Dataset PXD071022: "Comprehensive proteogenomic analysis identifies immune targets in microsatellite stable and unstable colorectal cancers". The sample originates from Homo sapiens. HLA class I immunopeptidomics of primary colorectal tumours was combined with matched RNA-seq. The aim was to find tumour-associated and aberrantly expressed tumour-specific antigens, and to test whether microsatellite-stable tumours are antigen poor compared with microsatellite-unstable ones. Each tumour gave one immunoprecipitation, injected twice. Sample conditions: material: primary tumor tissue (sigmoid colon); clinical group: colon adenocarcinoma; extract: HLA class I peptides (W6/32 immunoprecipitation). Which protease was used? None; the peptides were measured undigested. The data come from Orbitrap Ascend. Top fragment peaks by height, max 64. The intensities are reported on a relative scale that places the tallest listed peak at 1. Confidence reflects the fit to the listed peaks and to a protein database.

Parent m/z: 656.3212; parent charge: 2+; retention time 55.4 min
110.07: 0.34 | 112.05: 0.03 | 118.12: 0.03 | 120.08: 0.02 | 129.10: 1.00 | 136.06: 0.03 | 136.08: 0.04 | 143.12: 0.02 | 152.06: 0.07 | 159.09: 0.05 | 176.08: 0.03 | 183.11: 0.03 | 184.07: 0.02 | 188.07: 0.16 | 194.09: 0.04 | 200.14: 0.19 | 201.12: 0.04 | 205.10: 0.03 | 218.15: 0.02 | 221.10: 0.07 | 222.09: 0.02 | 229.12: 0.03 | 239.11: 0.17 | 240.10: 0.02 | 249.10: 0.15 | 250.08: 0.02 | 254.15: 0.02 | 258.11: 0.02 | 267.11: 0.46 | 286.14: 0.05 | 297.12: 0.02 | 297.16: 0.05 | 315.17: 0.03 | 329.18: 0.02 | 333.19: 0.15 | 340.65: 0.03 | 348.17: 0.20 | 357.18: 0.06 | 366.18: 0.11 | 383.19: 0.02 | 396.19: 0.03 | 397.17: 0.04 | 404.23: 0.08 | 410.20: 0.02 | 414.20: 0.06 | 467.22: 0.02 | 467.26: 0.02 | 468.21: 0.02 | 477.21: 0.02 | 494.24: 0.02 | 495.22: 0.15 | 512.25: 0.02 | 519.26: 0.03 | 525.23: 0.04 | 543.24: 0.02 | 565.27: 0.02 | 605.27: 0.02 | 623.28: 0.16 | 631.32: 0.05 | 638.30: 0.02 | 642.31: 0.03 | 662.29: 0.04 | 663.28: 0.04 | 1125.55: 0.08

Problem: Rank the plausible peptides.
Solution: HEVEQGIDAKW [confident, 99%]

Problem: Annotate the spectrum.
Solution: 110.07 (immonium H) | 159.09 (immonium W) | 200.14 (internal-AK) | 201.12 (internal-EV-28) | 205.10 (y(1)) | 229.12 (internal-EV) | 239.11 (a(2)) | 240.10 (internal-EQ-18) | 249.10 (b(2)-18) | 258.11 (internal-EQ) | 267.11 (b(2)) | 286.14 (internal-GID) | 315.17 (internal-DAK) | 333.19 (y(2)) | 340.65 (b(6)(2+)) | 348.17 (b(3)-18) | 357.18 (internal-VEQ) | 366.18 (b(3)) | 404.23 (y(3)) | 414.20 (internal-VEQG) | 467.22 (a(4)) | 477.21 (b(4)-18) | 495.22 (b(4)) | 519.26 (y(4)) | 605.27 (b(5)-18) | 623.28 (b(5)) | 662.29 (b(6)-18) | 663.28 (b(6)-17)